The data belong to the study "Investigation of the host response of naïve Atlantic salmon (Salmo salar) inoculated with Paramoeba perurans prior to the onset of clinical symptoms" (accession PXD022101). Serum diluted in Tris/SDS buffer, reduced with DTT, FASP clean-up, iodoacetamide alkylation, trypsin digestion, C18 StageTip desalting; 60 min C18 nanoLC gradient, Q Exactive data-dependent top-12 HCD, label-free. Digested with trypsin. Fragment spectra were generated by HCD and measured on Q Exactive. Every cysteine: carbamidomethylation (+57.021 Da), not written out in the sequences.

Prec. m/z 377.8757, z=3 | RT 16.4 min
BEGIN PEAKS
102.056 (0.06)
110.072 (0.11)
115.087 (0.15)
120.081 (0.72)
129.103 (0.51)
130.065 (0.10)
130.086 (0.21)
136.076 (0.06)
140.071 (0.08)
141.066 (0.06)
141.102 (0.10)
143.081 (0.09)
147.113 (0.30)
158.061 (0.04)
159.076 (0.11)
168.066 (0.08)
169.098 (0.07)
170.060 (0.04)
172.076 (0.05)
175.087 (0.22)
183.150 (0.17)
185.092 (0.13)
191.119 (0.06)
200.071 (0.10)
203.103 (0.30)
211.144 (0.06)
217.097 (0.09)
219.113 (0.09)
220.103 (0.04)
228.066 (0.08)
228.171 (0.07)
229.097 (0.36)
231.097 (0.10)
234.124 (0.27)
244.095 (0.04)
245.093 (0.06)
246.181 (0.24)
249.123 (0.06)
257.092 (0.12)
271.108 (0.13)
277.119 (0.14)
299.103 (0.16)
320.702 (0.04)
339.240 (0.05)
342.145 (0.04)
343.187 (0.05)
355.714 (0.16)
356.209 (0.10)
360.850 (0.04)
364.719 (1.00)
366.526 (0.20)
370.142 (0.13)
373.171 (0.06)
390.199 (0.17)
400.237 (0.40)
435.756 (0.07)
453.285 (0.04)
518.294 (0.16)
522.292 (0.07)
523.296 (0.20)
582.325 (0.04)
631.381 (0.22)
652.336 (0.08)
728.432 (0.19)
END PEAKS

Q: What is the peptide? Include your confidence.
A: NFAAPLKNEK - 99%

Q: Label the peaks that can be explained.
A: y6++ 364.719; immonium F 120.081; y1-H2O 129.103; y7++ 400.237; y1 147.113; a2 234.124; y5 631.381; y1-NH3 130.086; y6 728.432; y3 390.199; internal PL-CO 183.150; y6-H2O++ 355.714; y4 518.294; internal AA-CO 115.087; y6-NH3++ 356.209; internal AP-CO 141.102; internal AA 143.081; internal FA 219.113; y8++ 435.756; internal AP 169.098; internal FA-CO 191.119; b2-NH3 245.093; internal PL 211.144; y3-NH3 373.171; immonium E 102.056; internal PLK 339.240; internal PLKNE 582.325; internal PLKN 453.285; internal NE 244.095

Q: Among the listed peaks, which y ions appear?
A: y1, y3, y4, y5, y6, y7 and y8.

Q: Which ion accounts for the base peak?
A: The peak at m/z 364.719 belongs to y6++, i.e. the last 6 residues (PLKNEK), charge 2+.

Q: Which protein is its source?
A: Apolipoprotein B-100 (LOC106571178, A0A1S3M854), residues 731 to 740.